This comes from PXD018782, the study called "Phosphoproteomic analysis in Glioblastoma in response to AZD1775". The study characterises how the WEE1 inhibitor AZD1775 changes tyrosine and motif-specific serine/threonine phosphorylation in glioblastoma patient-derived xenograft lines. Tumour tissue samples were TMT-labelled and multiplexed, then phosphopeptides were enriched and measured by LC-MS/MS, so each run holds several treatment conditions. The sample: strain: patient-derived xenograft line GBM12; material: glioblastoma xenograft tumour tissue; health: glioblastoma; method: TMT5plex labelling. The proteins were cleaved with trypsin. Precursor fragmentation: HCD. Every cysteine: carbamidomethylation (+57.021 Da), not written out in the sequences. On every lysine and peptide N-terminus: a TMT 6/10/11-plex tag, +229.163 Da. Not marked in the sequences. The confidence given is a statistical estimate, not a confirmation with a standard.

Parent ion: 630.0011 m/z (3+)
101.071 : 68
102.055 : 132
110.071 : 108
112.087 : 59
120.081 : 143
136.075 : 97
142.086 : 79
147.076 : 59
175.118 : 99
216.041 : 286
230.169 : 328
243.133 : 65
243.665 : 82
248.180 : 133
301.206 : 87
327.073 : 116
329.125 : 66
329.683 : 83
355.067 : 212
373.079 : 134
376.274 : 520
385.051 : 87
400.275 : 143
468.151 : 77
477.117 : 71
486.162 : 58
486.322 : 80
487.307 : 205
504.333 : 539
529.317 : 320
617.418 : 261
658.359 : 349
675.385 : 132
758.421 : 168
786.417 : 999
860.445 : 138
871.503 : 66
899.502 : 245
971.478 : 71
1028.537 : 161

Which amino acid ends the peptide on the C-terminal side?
Lysine (K).

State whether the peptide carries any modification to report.
Yes. On the peptide: phosphorylation on Y8.

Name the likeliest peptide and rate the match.
1. AVEEQIEY[+79.9663]LQK (99%)

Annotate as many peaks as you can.
b5+ (786.417) | y2+ (504.333) | y1+ (376.274) | b4+ (658.359) | cleaved tag (230.169) | b3+ (529.317) | immonium Y(ph) (216.041) | y3+ (617.418) | b6+ (899.502) | int. EY[+79.9663]-H2O (355.067) | y2-NH3+ (487.307) | a5+ (758.421) | b7+ (1028.537) | b2+ (400.275) | y4+ (860.445) | int. EY[+79.9663] (373.079) | immonium E (102.055) | immonium Y (136.075) | b1+ (301.206) | y2-H2O+ (486.322) | int. IEY[+79.9663]-H2O (468.151) | y5-H2O+ (971.478) | immonium Q (101.071) | a6+ (871.503) | int. IE (243.133) | int. IEY[+79.9663] (486.162)

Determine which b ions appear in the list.
b1, b2, b3, b4, b5, b6 and b7.

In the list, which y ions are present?
y1, y2, y3 and y4.